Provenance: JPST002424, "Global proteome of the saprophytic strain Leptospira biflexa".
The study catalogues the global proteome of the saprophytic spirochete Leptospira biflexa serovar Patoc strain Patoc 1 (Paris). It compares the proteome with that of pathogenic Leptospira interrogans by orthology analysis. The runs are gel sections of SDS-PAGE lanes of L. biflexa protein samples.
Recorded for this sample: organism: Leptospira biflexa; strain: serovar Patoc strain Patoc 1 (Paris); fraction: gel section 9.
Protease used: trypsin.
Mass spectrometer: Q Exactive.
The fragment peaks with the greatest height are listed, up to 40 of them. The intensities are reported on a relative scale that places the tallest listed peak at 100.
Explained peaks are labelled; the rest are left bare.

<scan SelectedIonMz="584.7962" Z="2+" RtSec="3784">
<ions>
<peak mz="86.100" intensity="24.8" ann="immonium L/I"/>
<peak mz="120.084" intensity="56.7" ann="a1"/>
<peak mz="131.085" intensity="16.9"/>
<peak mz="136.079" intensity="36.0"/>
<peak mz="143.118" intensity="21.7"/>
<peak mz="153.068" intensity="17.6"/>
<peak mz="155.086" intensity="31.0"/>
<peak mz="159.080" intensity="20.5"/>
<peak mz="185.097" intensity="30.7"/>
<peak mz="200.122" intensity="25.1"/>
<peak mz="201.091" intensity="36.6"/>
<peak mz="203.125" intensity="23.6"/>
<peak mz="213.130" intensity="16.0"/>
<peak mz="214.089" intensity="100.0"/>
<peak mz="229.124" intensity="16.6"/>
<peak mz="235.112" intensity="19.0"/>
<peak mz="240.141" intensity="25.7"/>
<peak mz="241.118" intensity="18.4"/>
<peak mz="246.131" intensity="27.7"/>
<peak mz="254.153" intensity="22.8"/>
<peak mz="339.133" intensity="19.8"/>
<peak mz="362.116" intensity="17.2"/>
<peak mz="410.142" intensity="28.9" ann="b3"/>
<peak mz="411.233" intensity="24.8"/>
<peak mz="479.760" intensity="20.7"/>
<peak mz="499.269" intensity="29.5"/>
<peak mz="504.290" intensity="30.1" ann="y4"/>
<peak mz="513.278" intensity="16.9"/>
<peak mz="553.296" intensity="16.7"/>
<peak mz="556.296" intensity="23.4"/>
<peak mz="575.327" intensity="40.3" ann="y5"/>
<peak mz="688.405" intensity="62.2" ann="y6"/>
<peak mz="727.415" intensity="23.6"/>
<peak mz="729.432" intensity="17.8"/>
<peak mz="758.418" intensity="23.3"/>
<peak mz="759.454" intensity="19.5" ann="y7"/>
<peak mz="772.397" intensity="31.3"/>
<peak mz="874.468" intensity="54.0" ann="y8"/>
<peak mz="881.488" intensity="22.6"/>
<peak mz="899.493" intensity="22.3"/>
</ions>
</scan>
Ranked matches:
1. FM(ox)DALAEISR (0.99)
Formula: C50H81N13O17S | Mass error: +15.8 ppm | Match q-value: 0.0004